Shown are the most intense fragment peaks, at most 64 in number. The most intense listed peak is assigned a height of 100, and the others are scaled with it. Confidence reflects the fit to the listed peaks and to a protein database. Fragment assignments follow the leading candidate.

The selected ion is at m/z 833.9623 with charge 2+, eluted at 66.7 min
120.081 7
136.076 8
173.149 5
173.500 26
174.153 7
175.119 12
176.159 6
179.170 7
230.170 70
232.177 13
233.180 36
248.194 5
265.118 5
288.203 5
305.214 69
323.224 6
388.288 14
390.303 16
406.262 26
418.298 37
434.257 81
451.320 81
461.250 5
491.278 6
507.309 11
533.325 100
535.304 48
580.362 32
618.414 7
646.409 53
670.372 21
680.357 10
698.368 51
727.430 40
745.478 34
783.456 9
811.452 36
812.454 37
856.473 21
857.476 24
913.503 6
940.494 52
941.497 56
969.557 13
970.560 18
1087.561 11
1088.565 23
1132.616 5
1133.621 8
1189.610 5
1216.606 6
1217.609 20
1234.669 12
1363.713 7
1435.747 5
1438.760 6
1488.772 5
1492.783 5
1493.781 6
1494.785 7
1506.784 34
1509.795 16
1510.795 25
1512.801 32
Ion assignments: 120.081 immonium F, 136.076 immonium Y, 305.214 cleaved tag, 406.262 a1, 434.257 b1, 451.320 y1, 507.309 a2, 535.304 b2, 580.362 y2, 670.372 a3, 680.357 b3-H2O, 698.368 b3, 727.430 y3, 783.456 a4, 811.452 b4, 812.454 b4 M+1, 856.473 y4, 940.494 b5, 941.497 b5 M+1, 969.557 y5, 1087.561 b6, 1132.616 y6, 1216.606 b7
Peptide matches:
- (+304.21)-ETYLEFEK(+304.21) (prob. 99%)
Mass error: -0.6 ppm
Share of listed intensity explained: 50%
Cleavages seen: 7 of 7
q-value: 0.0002
Observed mass: 1665.910 Da

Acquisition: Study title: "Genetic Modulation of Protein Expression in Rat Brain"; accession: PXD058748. The sample originates from Rattus norvegicus. Recorded for this sample: material: whole brain. The digesting enzyme was trypsin. Acquired on Orbitrap Fusion with HCD.